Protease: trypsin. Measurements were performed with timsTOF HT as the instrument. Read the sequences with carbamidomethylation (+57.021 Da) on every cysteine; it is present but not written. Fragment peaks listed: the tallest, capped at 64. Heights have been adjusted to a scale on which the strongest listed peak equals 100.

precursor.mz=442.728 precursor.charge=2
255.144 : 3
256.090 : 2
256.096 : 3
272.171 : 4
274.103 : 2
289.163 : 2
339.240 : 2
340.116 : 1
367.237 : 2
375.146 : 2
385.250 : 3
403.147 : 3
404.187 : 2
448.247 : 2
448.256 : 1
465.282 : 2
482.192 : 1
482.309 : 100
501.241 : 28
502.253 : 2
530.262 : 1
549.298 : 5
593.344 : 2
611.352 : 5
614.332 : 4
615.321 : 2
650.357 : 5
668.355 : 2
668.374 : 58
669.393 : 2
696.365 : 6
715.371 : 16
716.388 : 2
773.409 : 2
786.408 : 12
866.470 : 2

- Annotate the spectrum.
  y2-NH3 = 255.144; b3-H2O = 256.090; y2 = 272.171; b3 = 274.103; b4 = 403.147; y4-NH3 = 465.282; b5-H2O = 482.192; y4 = 482.309; y5-H2O = 593.344; y5 = 611.352; y6-H2O = 650.357; y6 = 668.374

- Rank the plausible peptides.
  DTGEPLPR
Reliability: high, 99%

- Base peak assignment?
  That peak, m/z 482.309, is y4: the last 4 residues (PLPR), charge 1+.

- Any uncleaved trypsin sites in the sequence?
  None were missed.

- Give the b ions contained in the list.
  b3 and b4.